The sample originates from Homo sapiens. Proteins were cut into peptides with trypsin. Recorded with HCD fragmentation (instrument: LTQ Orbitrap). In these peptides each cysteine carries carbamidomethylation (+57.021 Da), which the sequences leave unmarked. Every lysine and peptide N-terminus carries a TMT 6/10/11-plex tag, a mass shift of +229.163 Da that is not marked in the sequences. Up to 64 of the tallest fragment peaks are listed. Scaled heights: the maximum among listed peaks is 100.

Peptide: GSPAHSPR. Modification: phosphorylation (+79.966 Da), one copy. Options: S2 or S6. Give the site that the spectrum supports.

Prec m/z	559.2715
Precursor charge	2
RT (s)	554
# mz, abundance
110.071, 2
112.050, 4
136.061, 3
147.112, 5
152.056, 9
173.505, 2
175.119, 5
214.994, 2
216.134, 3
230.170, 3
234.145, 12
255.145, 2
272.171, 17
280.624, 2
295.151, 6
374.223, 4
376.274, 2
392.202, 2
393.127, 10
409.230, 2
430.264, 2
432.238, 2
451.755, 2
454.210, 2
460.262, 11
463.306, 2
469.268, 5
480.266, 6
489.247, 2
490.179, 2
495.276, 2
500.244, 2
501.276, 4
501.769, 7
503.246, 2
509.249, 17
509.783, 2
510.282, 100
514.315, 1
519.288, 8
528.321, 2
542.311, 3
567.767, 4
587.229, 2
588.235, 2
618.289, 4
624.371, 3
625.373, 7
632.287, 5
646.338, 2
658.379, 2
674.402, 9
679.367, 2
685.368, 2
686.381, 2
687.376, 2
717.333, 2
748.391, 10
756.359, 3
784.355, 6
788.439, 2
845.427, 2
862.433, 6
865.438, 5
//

Checked against b(2) at 374.223, b(4) at 542.311 and b(5) at 679.367: S6 fits, no fit for S2. Assigned site S6: GSPAHS(ph)PR.

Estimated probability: 0.99
What each peak is: H immonium = 110.071, y(1) = 175.119, tag ion = 230.170, y(2)-NH3 = 255.145, y(2) = 272.171, b(2) = 374.223, precursor-H3PO4++ = 510.282, a(4) = 514.315, b(4) = 542.311, y(6)-H3PO4 = 646.338, b(5) = 679.367, b(6)-H3PO4 = 748.391